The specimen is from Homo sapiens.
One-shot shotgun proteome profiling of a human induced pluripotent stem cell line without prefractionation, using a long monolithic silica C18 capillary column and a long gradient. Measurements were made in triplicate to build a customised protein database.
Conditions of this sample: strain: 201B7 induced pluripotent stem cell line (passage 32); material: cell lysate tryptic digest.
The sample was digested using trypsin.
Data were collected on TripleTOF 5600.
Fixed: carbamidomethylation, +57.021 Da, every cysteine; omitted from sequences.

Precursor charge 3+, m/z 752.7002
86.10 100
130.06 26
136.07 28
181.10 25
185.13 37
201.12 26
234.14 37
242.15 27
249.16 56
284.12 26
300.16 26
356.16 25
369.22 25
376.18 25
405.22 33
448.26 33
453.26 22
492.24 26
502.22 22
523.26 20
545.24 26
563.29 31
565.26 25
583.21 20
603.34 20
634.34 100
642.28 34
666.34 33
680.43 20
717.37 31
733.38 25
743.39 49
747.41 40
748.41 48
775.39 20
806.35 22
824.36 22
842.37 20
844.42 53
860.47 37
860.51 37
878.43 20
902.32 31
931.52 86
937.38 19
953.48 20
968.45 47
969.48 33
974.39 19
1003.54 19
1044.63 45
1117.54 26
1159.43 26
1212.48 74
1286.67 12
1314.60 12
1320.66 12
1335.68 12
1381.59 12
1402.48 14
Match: YIQSTGSSDDSALALLADITSK
Confidence: probable, 90%
Molecular formula: C96H158N24O38
Calculated monoisotopic mass: 2255.1169 Da
Backbone bonds with an ion: 11 of 21
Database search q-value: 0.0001
Source protein: Zinc finger protein 131 (ZNF131, P52739)
Protein's organism: Homo sapiens
Measured neutral mass: 2255.079 Da
Order not shown by the fragments: Y1-Q3, T5-S8, D9-A12, I19-T20, S21-K22
Fragment matches:
- 234.14: y2+
- 448.26: y4+
- 563.29: y5+
- 634.34: y6+
- 747.41: y7+
- 860.51: y8+
- 931.52: y9+
- 1044.63: y10+
- 405.22: b3+
- 492.24: b4+
- 824.36: b8+
- 1212.48: b12+
- 806.35: b8-H2O+
- 249.16: a2+
- 86.10: immonium L/I
- 136.07: immonium Y